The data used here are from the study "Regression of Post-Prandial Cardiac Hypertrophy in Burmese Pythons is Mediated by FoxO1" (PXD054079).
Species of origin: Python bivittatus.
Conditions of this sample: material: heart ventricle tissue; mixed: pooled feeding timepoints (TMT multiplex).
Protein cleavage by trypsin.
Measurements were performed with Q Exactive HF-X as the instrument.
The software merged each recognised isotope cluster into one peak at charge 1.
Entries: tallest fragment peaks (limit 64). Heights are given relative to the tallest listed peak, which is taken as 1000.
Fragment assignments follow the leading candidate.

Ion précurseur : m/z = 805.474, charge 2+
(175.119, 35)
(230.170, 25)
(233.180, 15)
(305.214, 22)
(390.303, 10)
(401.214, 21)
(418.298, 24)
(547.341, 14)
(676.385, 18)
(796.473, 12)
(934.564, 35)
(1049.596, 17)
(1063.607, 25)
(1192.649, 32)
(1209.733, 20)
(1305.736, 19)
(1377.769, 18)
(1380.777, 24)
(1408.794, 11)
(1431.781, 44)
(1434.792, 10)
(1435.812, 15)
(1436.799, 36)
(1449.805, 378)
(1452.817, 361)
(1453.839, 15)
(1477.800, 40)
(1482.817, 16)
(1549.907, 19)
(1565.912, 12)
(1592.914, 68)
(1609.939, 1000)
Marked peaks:
y1: 175.119
whole tag: 305.214
a1: 390.303
y3: 401.214
b1: 418.298
b2: 547.341
b3: 676.385
p-H2O++: 796.473
y5: 934.564
y6: 1063.607
y7: 1192.649
b5: 1209.733
p: 1609.939
Best candidate: [TMTpro]-LEETK[TMTpro]PER
Confidence in the match: high
Modifications: a TMTpro tag on the N-terminus and a TMTpro tag on K5 | Monoisotopic mass: 1608.9332 Da | Bonds covered: 5 of 7 | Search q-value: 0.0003 | From protein: Translationally-controlled tumor protein homolog (TPT1, A0A9F2R4W8) | Species: Python bivittatus